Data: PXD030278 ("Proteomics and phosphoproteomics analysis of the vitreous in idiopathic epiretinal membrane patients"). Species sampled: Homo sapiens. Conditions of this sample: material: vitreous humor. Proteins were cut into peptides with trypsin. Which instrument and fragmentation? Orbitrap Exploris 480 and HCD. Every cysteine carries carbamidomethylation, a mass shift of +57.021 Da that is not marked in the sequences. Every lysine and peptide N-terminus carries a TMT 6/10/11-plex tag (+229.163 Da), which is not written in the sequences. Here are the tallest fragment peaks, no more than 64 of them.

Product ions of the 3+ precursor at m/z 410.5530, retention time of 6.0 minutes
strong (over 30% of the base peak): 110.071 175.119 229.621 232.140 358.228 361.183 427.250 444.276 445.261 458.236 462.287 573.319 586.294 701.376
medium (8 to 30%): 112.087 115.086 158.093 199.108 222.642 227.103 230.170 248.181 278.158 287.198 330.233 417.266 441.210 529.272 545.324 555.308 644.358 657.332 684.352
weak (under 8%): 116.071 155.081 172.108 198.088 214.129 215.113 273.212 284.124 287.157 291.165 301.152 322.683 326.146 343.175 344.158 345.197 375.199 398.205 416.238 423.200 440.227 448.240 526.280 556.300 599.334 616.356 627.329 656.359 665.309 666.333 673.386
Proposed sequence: QQTGGAPEGR
How sure: 99%
Modifications: only the fixed ones
Chemical formula: C47[13C]4H85N16[15N]O18
Theoretical neutral mass: 1228.6363 Da
Error: +0.7 ppm
Intensity explained: 53%
Backbone bonds with an ion: 7 of 9
Protein match: NTPase KAP family P-loop domain-containing protein 1 (NKPD1, Q17RQ9)
Location: 456-465
Order not shown by the fragments: Q2-G4
Fragment matches:
imm R-NH3 112.087
y1-NH3 158.093
y1 175.119
internal-PE-CO 199.108
y2-H2O 214.129
y2-NH3 215.113
internal-PE 227.103
y4^2+ 229.621
tag ion 230.170
y2 232.140
internal-PEG 284.124
a1 330.233
y3-H2O 343.175
y3-NH3 344.158
b1 358.228
y3 361.183
y4-H2O 440.227
y4-NH3 441.210
y4 458.236
y5 529.272
y6 586.294
b4-NH3 627.329
b4 644.358
a5 673.386
b5-NH3 684.352
b5 701.376